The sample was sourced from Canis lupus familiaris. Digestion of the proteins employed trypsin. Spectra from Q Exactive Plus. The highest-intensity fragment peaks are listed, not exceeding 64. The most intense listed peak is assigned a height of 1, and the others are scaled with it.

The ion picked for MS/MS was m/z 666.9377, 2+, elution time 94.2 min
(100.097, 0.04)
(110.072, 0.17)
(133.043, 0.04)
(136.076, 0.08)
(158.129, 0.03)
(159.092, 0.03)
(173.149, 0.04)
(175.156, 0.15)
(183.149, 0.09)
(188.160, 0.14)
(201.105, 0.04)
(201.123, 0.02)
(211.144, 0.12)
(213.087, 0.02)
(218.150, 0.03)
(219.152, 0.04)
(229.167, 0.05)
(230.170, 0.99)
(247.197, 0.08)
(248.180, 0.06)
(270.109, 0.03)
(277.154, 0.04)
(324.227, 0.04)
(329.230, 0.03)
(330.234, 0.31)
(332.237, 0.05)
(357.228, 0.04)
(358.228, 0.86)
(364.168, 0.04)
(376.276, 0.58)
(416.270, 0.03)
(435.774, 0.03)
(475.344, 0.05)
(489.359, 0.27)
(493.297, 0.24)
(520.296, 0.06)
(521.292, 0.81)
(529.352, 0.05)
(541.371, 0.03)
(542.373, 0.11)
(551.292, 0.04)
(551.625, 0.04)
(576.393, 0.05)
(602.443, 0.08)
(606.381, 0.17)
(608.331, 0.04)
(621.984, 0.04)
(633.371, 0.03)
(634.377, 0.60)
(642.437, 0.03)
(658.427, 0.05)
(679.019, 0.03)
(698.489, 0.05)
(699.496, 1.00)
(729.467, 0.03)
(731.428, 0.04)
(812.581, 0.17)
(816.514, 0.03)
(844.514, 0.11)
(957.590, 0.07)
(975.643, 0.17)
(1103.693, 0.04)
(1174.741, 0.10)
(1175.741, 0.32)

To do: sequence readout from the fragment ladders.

Taking the precursor at m/z 666.9377 with its charge of 2+, we get a neutral mass of 1331.861 Da.

The y ladder begins at 19.018 (water plus a proton) and is read from the C-terminus:
y1 376.276: +357.258 = K(+229.16)
y2 489.359: +113.083 = L/I
y3 602.443: +113.084 = L/I
y4 699.496: +97.053 = P
y5 812.581: +113.085 = L/I
y6 975.643: +163.062 = Y
Mass difference, last y ion to MH+: 357.23 = Q with the terminal +229.16

b series read N-terminus first; origin at a proton (1.007):
b1 358.228: +357.221 = Q with the terminal +229.16
b2 521.292: +163.064 = Y
b3 634.377: +113.085 = L/I
b4 731.428: +97.051 = P
b5 844.514: +113.086 = L/I
b6 957.590: +113.076 = L/I
Final b -> MH+ less water: 357.27 = K(+229.16)

For the matched peptide, (+229.16)-QYLPLLK(+229.16), the calculated mass is 1331.858 Da. Telling L from I takes more than these masses.

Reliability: 0.99
Peak assignments:
* 136.076 = immonium Y
* 183.149 = internal LP-28
* 211.144 = internal LP
* 230.170 = whole tag
* 277.154 = internal YL
* 324.227 = internal LPL
* 330.234 = a1
* 358.228 = b1
* 376.276 = y1
* 489.359 = y2
* 493.297 = a2
* 521.292 = b2
* 602.443 = y3
* 606.381 = a3
* 634.377 = b3
* 658.427 = precursor-17^2
* 699.496 = y4
* 731.428 = b4
* 812.581 = y5
* 816.514 = a5
* 844.514 = b5
* 957.590 = b6
* 975.643 = y6
Probably co-isolated: (+229.16)-SVIISIQSPDGVTVK(+229.16), charge 3, m/z 667.74; its peaks: b2 416.270, y2 475.344, b3 529.352, y3 576.393, b4 642.437, b5 729.467